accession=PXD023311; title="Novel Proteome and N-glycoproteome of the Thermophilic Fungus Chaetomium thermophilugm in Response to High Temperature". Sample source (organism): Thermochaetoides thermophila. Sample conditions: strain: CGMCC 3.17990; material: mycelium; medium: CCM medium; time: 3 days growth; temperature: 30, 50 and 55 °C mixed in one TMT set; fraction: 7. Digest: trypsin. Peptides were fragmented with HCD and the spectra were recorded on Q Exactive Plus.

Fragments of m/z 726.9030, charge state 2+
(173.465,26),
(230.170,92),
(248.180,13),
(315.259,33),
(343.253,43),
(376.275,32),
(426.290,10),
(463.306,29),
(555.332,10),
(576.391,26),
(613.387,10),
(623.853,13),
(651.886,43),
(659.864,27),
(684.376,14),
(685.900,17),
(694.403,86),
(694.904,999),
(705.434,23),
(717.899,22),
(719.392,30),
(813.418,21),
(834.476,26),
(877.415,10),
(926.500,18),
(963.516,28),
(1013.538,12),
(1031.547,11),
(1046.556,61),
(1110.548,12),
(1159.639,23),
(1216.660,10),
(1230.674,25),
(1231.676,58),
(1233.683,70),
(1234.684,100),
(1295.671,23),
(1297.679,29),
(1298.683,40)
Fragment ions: 376.275 = y1; 463.306 = y2; 576.391 = y3; 705.434 = y4; 834.476 = y5; 963.516 = y6; 1110.548 = y7; 343.253 = b1; 877.415 = b5; 1046.556 = y7-CH4SO; 426.290 = b2-CH4SO; 555.332 = b3-CH4SO; 684.376 = b4-CH4SO; 813.418 = b5-CH4SO; 926.500 = b6-CH4SO; 1013.538 = b7-CH4SO; 315.259 = a1; 694.904 = prec-CH4SO²⁺; 717.899 = prec-H2O²⁺; 230.170 = cleaved tag
Sequences that fit:
1) (tmt)-LM(ox)EEELSK(tmt): 90%
Mods: a TMT 6/10/11-plex tag on the N-terminus, oxidation on M2 and a TMT 6/10/11-plex tag on K8
Chemical formula: C57[13C]8H111N11[15N]2O21S
Precursor error: -2.3 ppm
Explained intensity: 70%
From protein: Putative curved DNA-binding protein (CTHT_0023380, G0S4S7)
Position in protein: 55-62
Taxon: Chaetomium thermophilum
Observed mass: 1451.791 Da